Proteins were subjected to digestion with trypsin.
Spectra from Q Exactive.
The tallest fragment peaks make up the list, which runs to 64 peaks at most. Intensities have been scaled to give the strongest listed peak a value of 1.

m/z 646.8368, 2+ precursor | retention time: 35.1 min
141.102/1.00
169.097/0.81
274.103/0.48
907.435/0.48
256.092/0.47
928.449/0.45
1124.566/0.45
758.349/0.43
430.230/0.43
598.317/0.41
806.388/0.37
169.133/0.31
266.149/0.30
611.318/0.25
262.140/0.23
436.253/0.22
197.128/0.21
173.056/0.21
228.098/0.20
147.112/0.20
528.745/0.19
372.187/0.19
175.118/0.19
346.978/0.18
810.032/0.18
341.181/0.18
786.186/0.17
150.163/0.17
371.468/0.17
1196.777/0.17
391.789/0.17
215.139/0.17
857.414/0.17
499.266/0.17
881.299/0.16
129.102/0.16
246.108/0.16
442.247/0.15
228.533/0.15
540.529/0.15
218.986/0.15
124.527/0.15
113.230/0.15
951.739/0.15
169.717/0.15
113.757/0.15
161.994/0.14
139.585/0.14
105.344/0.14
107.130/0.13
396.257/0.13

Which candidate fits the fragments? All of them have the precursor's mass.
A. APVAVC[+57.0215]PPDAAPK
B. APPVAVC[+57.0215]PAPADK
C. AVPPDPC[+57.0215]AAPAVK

Option B.

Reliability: near certain, 99%
Peak assignments: 147.11 -> y1; 262.14 -> y2; 430.23 -> y4; 598.32 -> y6; 758.35 -> y7; 857.41 -> y8; 928.45 -> y9; 1124.57 -> y11; 611.32 -> y12^2; 169.10 -> b2; 266.15 -> b3; 436.25 -> b5; 129.10 -> y1-H2O; 141.10 -> a2; 169.13 -> internal PV-CO; 197.13 -> internal PV